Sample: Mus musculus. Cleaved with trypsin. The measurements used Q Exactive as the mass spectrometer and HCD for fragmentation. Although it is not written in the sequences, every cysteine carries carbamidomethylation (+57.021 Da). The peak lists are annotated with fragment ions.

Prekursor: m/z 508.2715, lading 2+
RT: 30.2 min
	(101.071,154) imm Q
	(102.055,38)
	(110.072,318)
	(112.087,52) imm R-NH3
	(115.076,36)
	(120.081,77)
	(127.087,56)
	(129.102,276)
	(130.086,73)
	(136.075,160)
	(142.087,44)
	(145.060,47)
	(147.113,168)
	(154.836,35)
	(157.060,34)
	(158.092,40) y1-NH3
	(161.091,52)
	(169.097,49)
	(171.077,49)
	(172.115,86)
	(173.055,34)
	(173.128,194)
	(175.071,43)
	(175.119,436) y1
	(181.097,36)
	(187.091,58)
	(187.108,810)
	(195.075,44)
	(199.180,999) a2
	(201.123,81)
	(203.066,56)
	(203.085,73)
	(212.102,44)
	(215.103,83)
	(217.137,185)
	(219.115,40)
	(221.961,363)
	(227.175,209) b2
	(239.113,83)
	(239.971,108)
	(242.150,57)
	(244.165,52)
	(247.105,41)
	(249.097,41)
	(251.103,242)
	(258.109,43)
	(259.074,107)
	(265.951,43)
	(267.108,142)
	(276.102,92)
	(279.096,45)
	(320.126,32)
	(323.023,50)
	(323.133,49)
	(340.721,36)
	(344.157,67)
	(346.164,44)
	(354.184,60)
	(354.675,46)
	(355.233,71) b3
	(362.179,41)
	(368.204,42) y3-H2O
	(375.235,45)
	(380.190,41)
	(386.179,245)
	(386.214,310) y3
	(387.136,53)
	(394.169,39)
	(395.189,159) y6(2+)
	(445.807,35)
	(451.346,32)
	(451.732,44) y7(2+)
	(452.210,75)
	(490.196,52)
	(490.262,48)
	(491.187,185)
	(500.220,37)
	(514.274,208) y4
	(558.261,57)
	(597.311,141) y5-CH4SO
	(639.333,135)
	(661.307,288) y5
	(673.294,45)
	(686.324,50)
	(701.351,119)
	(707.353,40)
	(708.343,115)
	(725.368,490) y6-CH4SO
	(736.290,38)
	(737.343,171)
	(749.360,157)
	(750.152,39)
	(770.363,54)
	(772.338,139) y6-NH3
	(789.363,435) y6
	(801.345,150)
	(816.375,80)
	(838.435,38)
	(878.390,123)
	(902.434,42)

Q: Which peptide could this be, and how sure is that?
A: LIQM[Oxidation]QPNR
Assignment confidence: near certain

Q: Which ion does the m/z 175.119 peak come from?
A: The identity of the m/z 175.119 peak is y1: the last residue (R), charge 1+.